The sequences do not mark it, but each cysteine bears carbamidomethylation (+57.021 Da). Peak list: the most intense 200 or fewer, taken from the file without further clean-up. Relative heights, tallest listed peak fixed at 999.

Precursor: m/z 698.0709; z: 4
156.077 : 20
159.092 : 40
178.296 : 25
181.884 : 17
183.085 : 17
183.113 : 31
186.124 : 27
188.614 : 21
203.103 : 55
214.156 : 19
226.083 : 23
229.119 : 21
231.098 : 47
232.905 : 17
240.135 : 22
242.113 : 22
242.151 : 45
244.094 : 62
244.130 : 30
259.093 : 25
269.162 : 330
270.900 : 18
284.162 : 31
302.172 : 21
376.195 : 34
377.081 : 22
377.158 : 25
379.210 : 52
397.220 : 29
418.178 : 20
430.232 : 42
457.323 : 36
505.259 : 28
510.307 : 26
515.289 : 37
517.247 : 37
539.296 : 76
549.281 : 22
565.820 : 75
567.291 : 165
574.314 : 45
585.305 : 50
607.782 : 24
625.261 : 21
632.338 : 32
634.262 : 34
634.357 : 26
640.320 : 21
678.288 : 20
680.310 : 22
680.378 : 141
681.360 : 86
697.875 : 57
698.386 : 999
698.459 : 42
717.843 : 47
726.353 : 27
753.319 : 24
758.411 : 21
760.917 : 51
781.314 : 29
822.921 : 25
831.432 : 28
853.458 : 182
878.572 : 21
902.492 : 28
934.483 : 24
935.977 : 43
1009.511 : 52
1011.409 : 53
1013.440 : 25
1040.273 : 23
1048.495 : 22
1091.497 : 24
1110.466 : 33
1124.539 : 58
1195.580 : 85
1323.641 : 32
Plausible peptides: {"TEEQHQEEVEVQQADTSERKQNF": "90%"}
Calculated monoisotopic mass: 2788.2536 Da
Mass error: +0.3 ppm
Share of listed intensity explained: 14%
Backbone bonds with an ion: 10 of 22
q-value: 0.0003
Protein: Staphylococcal nuclease domain-containing protein 1 (tsn-1, Q19328)
Protein positions: 670-692
Protein's organism: Caenorhabditis elegans
Observed mass: 2788.254 Da
Order not fixed by the main ion series: T1-E2, E3-H5, E10-V11, T16-F23
Assigned peaks:
m/z 203.103: a2
m/z 231.098: b2
m/z 377.158: b6^2+
m/z 505.259: y8^2+
m/z 625.261: b5
m/z 717.843: y12-NH3^2+
m/z 726.353: y12^2+
m/z 753.319: b6
m/z 1009.511: y8
m/z 1011.409: b8
m/z 1110.466: b9
m/z 1124.539: y9
m/z 1195.580: y10
m/z 1323.641: y11

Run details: Sampled organism(s): Caenorhabditis elegans. The sample: strain: syp-4::ha(ie29); gfp::cosa-1(meIs8); genotype: HA-tagged SYP-4, GFP-tagged COSA-1; material: meiotic nuclei from germline; time: young adult (48 hours after L1); medium: peptone-enriched nematode growth medium with E. coli OP50; treatment: bait: anti-HA antibody (SYP-4::HA); extract: anti-HA immunoprecipitation, in-gel digestion. Proteolysis: chymotrypsin.